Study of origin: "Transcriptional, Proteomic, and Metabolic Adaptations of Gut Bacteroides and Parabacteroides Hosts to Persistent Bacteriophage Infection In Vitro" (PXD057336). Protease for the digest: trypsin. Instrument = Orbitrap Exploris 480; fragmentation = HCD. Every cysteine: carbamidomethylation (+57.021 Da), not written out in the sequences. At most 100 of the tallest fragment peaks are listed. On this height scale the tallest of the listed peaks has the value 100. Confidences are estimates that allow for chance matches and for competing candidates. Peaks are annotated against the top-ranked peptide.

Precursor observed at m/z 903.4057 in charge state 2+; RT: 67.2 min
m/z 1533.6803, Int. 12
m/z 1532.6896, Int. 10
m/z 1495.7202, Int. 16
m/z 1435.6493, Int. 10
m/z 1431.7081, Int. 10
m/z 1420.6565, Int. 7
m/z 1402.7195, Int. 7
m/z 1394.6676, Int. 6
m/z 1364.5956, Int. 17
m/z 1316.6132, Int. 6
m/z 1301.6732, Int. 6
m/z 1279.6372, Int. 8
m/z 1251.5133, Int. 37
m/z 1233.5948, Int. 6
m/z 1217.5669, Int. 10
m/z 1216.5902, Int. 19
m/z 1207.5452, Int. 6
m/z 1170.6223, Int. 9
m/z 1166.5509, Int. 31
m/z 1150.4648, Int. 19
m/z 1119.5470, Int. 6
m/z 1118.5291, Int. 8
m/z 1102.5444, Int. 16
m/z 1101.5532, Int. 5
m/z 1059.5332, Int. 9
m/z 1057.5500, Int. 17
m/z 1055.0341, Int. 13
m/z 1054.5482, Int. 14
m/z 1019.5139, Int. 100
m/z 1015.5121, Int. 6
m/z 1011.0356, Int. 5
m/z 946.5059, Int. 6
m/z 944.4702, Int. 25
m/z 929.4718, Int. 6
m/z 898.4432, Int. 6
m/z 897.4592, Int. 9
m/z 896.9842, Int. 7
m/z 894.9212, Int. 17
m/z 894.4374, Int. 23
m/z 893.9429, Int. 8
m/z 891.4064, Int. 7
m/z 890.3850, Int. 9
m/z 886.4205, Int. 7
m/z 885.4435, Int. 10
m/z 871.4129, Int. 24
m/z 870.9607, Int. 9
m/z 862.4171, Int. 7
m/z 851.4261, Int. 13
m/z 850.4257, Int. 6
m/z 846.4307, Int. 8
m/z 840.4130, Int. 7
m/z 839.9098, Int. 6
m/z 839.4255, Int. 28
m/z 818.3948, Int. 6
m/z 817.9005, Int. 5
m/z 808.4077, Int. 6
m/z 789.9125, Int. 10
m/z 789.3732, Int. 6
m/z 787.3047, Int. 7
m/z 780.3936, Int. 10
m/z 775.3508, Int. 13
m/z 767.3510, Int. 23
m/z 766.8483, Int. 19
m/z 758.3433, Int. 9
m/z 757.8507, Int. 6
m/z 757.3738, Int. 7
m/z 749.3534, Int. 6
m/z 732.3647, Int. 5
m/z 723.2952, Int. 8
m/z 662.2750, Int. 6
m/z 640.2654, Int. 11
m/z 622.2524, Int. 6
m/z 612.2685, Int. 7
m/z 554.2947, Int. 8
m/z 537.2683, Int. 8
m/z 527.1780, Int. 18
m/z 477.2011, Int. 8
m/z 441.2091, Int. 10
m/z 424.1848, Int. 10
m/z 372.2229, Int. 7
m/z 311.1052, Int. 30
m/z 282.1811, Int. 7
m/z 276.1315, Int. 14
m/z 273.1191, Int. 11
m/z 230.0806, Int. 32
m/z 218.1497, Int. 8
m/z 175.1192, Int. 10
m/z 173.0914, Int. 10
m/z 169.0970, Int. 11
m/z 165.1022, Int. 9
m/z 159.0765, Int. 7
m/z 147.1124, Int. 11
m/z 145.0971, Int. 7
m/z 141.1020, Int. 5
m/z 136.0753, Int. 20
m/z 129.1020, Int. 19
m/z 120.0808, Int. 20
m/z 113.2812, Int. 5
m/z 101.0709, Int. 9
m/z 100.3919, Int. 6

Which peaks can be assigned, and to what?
{"y1": 147.1124, "y2": 218.1497, "y7": 780.3936, "y8": 851.4261, "y10": 1019.5139, "y11": 1166.5509, "y12": 1279.6372, "y13": 1394.6676, "y14": 1495.7202, "b2": 311.1052, "b4": 527.1780, "b5": 640.2654, "b6": 787.3047, "y1-H2O": 129.1020, "y14-CH4SO": 1431.7081, "b5-H2O": 622.2524, "b11-H2O": 1251.5133, "a5": 612.2685, "precursor-CH4SO++": 871.4129, "internal M[+15.9949]TDI": 477.2011, "F immonium": 120.0808, "Y immonium": 136.0753}

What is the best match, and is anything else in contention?
YM[+15.9949]TDIM[+15.9949]PAANETFAAK, 99%

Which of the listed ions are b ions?
b2, b4, b5 and b6.

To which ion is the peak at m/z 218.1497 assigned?
The peak at m/z 218.1497 belongs to y2, i.e. the last 2 residues (AK), charge 1+.